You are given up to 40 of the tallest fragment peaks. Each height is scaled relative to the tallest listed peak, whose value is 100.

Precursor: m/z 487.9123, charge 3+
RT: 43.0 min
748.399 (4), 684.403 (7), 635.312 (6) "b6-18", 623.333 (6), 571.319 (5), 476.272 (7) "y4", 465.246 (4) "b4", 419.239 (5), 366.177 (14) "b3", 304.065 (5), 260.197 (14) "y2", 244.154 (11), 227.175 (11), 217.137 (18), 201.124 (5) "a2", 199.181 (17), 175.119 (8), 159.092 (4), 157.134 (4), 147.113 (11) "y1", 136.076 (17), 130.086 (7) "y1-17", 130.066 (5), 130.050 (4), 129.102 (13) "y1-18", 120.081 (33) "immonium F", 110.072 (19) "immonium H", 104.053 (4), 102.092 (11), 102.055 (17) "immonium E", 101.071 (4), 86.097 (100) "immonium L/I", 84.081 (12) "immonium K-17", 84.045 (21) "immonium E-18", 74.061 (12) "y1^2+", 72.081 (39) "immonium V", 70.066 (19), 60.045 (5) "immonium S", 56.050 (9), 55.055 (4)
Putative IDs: {"DLHVSTGEFTDLK": 0.99}
Modifications: none
Formula: C64H100N16O23
Theoretical neutral mass: 1460.7147 Da
Mass error: +0.2 ppm
Backbone bonds with an ion: 5 of 12
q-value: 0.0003
Organism: Homo sapiens
Observed mass: 1460.715 Da
Residues the ladder does not order: D1-H3, S5-F9, T10-D11

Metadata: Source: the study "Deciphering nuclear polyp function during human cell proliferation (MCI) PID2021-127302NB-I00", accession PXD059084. Organism: Homo sapiens. Experimental condition: material: kidney cell line; extract: streptavidin pull-down of biotinylated proteins. The digesting enzyme was trypsin. Spectra were acquired on Q Exactive HF.